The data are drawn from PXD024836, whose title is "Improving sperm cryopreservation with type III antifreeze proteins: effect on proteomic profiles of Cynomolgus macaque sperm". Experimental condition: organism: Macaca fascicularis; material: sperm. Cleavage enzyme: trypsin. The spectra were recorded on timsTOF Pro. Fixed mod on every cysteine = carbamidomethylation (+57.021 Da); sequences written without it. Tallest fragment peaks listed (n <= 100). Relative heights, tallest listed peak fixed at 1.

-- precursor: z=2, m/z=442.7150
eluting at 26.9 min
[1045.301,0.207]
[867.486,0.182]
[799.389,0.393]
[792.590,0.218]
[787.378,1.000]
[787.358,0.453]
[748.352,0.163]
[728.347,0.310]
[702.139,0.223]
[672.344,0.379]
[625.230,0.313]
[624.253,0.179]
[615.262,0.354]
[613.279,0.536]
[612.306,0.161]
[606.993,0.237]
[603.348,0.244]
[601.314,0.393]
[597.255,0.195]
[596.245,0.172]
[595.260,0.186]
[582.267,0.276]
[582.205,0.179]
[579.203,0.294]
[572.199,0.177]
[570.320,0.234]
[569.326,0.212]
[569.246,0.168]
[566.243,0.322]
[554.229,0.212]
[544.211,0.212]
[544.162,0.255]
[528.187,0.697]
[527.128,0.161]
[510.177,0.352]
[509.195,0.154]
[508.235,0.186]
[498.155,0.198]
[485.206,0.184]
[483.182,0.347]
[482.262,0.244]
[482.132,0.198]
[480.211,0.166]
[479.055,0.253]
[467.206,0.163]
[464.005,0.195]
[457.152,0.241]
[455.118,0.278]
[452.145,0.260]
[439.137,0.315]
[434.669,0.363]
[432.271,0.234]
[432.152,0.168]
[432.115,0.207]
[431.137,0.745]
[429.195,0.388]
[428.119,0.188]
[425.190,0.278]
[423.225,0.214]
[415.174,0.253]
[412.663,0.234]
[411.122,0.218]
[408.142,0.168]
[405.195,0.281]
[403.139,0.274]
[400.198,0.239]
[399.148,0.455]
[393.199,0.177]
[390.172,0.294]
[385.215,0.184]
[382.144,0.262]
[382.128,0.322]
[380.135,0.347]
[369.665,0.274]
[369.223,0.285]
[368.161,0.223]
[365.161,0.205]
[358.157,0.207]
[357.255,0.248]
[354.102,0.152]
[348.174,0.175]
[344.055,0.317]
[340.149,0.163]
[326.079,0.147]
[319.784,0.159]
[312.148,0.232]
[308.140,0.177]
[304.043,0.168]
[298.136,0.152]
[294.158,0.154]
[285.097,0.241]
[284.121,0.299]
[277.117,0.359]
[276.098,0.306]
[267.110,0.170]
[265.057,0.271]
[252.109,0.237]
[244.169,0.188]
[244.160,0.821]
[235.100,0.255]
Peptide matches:
1. PDADELPK | 0.99
Modified residues: none; Molecular formula: C38H61N9O15; Precursor neutral mass: 883.415 Da
Annotated peaks: y2 = 244.160, y5 = 601.314, y6 = 672.344, y7 = 787.378, b3 = 284.121, b4 = 399.148, b5 = 528.187, b5-H2O = 510.177